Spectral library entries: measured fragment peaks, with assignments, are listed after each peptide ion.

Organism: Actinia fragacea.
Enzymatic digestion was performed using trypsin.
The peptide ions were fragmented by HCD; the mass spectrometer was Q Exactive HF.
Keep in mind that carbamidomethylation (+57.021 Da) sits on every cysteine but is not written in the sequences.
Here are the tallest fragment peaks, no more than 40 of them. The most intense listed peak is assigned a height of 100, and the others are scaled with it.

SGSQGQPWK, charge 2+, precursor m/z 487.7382
101.071 23 immonium Q
102.055 15
105.066 12
110.071 14
117.066 26 a2
129.102 38 y1-H2O
130.086 28 y1-NH3
136.075 14
145.060 46 b2
147.112 47 y1
173.092 8
173.128 54
175.118 9
182.044 11
186.087 14 int(QG)
201.123 17
209.882 11
214.082 11 b3-H2O
216.097 17 int(SQ)
231.108 12
232.092 10 b3
255.108 10
256.144 18 int(PW-CO)
284.138 33 int(PW)
297.118 8
312.176 8
333.191 22 y2
363.189 8
383.678 11
430.244 100 y3
460.239 16
541.275 10 y4-NH3
574.281 11
615.323 66 y5
726.356 29 y6-NH3
743.385 11 y6
774.397 21
829.406 9
830.414 20 y7
887.435 10 y8
Confidence: very strong, 99%